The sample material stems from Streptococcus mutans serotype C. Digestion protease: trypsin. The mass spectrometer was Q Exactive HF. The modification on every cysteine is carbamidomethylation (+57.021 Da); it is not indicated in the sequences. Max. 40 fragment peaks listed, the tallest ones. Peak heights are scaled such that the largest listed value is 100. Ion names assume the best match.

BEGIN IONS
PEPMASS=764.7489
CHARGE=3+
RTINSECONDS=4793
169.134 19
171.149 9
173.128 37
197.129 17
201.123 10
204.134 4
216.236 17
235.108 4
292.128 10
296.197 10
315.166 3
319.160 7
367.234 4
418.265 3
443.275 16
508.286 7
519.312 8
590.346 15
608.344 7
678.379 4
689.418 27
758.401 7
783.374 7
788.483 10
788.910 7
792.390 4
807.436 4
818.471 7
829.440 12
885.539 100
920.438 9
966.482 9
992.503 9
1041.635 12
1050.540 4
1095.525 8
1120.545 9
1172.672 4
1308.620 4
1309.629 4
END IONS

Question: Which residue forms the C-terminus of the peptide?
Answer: K = lysine.

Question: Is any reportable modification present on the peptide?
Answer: None to report.

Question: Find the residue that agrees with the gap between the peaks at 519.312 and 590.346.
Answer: The gap is 71.034, which matches alanine (A), residue mass 71.037.

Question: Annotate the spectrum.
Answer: 169.134 -> int VP-CO; 173.128 -> a2; 197.129 -> int VP; 201.123 -> b2; 235.108 -> int AY; 292.128 -> int YQ; 296.197 -> int VPV; 315.166 -> b3; 367.234 -> int PVVA; 418.265 -> y4; 443.275 -> y9++; 519.312 -> y5; 590.346 -> y6; 689.418 -> y7; 758.401 -> b7; 788.483 -> y8; 829.440 -> b8; 885.539 -> y9; 992.503 -> b9; 1041.635 -> y11; 1172.672 -> y12; 1308.620 -> b12; 1309.629 -> b12 M+1

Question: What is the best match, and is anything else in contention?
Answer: SINSDKLAYQMGVPVVATSALK, 99%